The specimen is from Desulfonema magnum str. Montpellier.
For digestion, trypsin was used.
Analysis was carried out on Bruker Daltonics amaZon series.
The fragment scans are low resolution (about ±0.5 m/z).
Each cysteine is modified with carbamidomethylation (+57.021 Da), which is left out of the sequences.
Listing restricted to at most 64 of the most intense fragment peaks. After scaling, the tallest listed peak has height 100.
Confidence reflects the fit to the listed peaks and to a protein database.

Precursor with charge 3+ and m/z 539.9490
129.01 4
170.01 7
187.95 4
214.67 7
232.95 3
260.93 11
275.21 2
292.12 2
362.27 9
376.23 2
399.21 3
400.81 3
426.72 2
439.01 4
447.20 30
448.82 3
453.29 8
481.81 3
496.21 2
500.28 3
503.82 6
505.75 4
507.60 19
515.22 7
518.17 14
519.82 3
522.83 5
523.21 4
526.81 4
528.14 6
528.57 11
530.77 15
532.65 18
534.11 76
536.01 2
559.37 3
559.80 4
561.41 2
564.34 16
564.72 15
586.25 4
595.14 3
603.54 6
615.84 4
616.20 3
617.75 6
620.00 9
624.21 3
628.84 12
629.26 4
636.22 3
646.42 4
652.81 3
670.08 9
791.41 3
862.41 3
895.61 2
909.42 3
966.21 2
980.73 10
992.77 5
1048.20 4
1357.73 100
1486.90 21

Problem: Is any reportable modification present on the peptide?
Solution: No, there is none to report.

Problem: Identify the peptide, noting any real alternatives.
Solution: METEIYKPTHNVR
Posterior probability: 95%

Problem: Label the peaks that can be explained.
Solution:
y11	1357.73
prec-H2O(3+)	534.11
y12	1486.90
y8(2+)	507.60
y9(2+)	564.34
y10(2+)	628.84
b2	260.93
y10-H2O(2+)	620.00
b3 or y6(2+)	362.27
b10(2+)	615.84
b5-H2O	586.25
b7	895.61

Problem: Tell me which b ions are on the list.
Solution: b2, b7 and b10.

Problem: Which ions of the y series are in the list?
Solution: y8, y9, y10, y11 and y12.